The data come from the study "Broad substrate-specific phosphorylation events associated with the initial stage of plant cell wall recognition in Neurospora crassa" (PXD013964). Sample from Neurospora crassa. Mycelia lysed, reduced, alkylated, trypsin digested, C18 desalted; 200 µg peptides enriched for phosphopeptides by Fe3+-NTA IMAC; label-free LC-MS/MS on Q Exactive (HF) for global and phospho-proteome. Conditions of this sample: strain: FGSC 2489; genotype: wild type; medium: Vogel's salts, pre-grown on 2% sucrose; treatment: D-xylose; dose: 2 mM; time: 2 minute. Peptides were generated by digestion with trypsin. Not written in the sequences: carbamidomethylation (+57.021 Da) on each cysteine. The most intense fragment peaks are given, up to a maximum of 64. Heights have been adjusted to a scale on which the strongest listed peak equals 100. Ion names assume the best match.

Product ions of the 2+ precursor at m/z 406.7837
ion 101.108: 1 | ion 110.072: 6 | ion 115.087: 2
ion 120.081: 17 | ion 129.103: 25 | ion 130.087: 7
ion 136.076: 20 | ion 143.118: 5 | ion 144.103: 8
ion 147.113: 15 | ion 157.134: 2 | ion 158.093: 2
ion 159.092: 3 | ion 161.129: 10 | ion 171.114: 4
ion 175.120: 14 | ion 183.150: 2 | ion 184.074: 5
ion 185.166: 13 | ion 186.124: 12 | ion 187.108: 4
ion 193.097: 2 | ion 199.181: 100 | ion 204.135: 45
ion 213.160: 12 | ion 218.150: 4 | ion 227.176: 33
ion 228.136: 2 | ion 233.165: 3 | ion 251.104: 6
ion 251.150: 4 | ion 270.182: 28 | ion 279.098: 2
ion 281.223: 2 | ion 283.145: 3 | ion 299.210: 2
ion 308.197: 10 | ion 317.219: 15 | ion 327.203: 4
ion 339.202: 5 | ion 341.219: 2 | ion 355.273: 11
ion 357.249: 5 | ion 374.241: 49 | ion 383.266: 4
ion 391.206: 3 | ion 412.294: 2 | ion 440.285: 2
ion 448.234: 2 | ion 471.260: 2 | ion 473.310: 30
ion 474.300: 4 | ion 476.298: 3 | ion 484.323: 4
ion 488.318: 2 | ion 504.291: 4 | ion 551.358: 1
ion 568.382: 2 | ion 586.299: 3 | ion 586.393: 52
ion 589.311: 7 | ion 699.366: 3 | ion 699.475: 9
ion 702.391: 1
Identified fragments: 147.11 [y_1] | 204.14 [y_2] | 317.22 [y_3] | 374.24 [y_4] | 473.31 [y_5] | 586.39 [y_6] | 699.48 [y_7] | 227.18 [b_2] | 129.10 [y_1-H2O] | 130.09 [y_1-NH3] | 186.12 [y_2-H2O] | 187.11 [y_2-NH3] | 299.21 [y_3-H2O] | 199.18 [a_2] | 143.12 [int. GL-CO] | 171.11 [int. GL] | 185.17 [int. LV-CO] | 213.16 [int. LV] | 228.14 [int. GLG] | 270.18 [int. LVG] | 327.20 [int. VGLG] | 383.27 [int. LLVG] | 101.11 [immonium K]
Proposed sequence: LLLVGLGK (high)
Mods: none
Elemental formula: C39H73N9O9
Calculated mass: 811.5531 Da
Matched intensity: 71%
Bond coverage: 7 of 7
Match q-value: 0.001
Taxon: Neurospora crassa
Order not fixed by the main ion series: none